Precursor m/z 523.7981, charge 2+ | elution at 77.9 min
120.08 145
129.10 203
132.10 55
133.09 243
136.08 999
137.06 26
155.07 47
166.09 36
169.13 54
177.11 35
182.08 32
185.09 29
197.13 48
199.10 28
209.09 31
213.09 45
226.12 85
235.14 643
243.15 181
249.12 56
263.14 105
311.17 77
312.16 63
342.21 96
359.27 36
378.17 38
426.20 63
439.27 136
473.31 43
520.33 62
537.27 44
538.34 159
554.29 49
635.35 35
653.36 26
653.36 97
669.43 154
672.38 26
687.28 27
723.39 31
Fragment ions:
ion	m/z
y1	132.10
immonium Y	136.08
internal-PV-CO	169.13
internal-DP-CO	185.09
internal-PV	197.13
internal-DP	213.09
a2	235.14
internal-NK	243.15
b2	263.14
internal-PVN	311.17
internal-VDP	312.16
internal-VNK	342.21
y3	359.27
b3	378.17
internal-DPVN	426.20
internal-PVNK	439.27
y4	473.31
internal-PVNKV	538.34
y6	669.43
Ranking:
1. YVDPVNKVL 99%
Modified residues: none
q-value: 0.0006
Organism: Homo sapiens

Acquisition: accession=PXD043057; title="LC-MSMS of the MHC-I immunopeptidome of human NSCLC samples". Sample organism: Homo sapiens. Experimental condition: material: lung tumor tissue; clinical group: non-small cell lung carcinoma; extract: MHC class I immunoprecipitation (W6/32), eluted peptides. Digestion: none; peptides measured without protease treatment. The measurements were made on orbitrap.